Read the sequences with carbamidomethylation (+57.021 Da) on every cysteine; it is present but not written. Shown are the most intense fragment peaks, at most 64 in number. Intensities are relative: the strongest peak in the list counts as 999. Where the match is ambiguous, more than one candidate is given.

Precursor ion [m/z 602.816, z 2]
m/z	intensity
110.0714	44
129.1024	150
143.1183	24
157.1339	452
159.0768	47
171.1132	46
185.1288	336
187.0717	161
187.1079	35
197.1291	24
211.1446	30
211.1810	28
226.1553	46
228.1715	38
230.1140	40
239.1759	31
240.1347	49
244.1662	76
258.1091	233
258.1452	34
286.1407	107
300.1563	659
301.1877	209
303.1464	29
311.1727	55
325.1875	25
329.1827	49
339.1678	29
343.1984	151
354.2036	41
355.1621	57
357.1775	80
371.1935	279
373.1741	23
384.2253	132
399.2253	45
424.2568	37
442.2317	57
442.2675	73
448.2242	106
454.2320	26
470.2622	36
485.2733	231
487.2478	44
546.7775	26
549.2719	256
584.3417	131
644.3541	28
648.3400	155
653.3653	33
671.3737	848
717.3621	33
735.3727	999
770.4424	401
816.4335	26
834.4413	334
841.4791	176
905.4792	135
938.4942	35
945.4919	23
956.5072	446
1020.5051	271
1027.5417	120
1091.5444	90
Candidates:
1) LADAVSVTM[Oxidation]GPK [99%]
Modified residues: oxidation on M9 | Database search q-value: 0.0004 | From protein: Chaperonin homolog Hsp-60, mitochondrial (hsp-60, P50140) | Protein's organism: Caenorhabditis elegans | Measured neutral mass: 1203.617 Da | Order not fixed by the main ion series: P11-K12
Fragment assignments: 244.1662 (y2), 301.1877 (y3), 448.2242 (y4), 549.2719 (y5), 648.3400 (y6), 735.3727 (y7), 834.4413 (y8), 905.4792 (y9), 1020.5051 (y10), 1091.5444 (y11), 185.1288 (b2), 300.1563 (b3), 371.1935 (b4), 470.2622 (b5), 129.1024 (y1-H2O), 226.1553 (y2-H2O), 384.2253 (y4-CH4SO), 485.2733 (y5-CH4SO), 584.3417 (y6-CH4SO), 671.3737 (y7-CH4SO), 717.3621 (y7-H2O), 770.4424 (y8-CH4SO), 816.4335 (y8-H2O), 841.4791 (y9-CH4SO), 956.5072 (y10-CH4SO), 1027.5417 (y11-CH4SO), 157.1339 (a2), 343.1984 (a4), 442.2675 (a5), 143.1183 (int AV-CO), 159.0768 (int AD-CO), 171.1132 (int AV), 187.0717 (int AD), 187.1079 (int VS), 240.1347 (int AVS-H2O), 258.1091 (int ADA), 258.1452 (int AVS), 286.1407 (int DAV), 357.1775 (int ADAV), 373.1741 (int DAVS)

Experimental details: The sample is from Caenorhabditis elegans. Sample details: strain: syp-4::ha(ie29); gfp::cosa-1(meIs8); genotype: HA-tagged SYP-4, GFP-tagged COSA-1; material: meiotic nuclei from germline; time: young adult (48 hours after L1); medium: peptone-enriched nematode growth medium with E. coli OP50; treatment: bait: anti-HA antibody (SYP-4::HA); extract: anti-HA immunoprecipitation, in-gel digestion. The sample was digested using chymotrypsin.